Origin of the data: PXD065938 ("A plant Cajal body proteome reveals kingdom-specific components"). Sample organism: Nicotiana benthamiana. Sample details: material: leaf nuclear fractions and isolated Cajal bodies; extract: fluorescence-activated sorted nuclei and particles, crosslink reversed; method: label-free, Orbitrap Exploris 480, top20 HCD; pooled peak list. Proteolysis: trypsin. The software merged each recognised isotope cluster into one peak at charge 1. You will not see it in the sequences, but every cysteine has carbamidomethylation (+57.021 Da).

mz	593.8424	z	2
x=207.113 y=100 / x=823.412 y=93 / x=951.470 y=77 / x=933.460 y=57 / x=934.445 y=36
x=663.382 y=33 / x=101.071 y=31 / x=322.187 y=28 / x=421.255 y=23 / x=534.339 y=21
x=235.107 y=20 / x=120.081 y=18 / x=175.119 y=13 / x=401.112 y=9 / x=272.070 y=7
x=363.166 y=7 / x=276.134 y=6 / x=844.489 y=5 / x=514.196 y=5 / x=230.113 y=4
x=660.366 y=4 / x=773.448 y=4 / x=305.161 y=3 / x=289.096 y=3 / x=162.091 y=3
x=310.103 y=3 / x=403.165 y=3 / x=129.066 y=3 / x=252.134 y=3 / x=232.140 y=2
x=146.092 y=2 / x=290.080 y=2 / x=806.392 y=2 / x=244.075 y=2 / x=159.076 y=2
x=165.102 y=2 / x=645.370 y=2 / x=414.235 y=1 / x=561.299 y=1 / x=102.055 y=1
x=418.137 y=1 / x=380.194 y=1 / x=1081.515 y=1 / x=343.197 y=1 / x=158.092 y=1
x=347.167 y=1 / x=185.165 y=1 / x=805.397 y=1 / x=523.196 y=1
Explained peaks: 175.119 is y1, 232.140 is y2, 347.167 is y3, 561.299 is y5, 660.366 is y6, 773.448 is y7, 844.489 is y8, 159.076 is b2, 230.113 is b3, 343.197 is b4, 414.235 is b5, 158.092 is y1-NH3
Plausible peptides:
1. SAALAIVTLN[+0.9840]GR - 0.85
Modifications: deamidation on N10 | Chemical formula: C51H91N15O17 | Monoisotopic mass: 1185.6717 Da | Mass error: -1.3 ppm | Explained intensity: 6% | Cleavages seen: 9 of 11 | Order taken from the database: S1-A2, T8-L9